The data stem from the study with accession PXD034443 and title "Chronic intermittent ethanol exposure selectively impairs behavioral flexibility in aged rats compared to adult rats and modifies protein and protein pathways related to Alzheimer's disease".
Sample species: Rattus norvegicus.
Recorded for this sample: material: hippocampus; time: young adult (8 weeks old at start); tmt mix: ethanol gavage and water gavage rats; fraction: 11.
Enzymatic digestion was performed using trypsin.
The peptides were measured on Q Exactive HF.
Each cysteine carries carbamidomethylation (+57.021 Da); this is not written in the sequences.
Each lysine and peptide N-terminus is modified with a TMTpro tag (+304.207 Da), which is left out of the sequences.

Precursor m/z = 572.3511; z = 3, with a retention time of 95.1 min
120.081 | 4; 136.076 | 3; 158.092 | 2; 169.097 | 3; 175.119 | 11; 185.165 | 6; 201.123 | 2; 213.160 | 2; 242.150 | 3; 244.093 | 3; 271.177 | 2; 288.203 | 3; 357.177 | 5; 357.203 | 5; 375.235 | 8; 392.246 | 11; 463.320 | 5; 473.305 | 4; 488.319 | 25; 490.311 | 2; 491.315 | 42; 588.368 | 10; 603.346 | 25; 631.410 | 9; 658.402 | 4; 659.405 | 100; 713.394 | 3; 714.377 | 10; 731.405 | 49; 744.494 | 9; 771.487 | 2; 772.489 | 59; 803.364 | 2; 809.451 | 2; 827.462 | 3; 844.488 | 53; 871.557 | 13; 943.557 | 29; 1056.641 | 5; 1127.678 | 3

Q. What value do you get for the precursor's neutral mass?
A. First m/z − 1.00728, then × 3: 1714.031 Da.

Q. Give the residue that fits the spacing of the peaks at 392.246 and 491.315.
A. Measured gap 99.069 versus residue mass 99.068: a match to valine (V).

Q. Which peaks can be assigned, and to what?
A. 158.092 is y1-17, 169.097 is internal PA, 175.119 is y1, 185.165 is internal IV-28, 201.123 is internal LS, 213.160 is internal IV, 242.150 is internal LQ, 244.093 is internal QD, 271.177 is y2-17, 288.203 is y2, 357.177 is internal LQD, 357.203 is y6-18(2+), 375.235 is y3, 392.246 is b1, 463.320 is a2, 473.305 is b2-18, 488.319 is y4, 491.315 is b2, 588.368 is b3, 603.346 is y5, 631.410 is a4, 659.405 is b4, 713.394 is y6-18, 714.377 is y6-17, 731.405 is y6, 744.494 is a5, 772.489 is b5, 827.462 is y7-17, 844.488 is y7, 871.557 is b6, 943.557 is y8, 1056.641 is y9, 1127.678 is y10

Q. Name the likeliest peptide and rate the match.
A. SVPAIVLQDLSLR
Match probability: 99%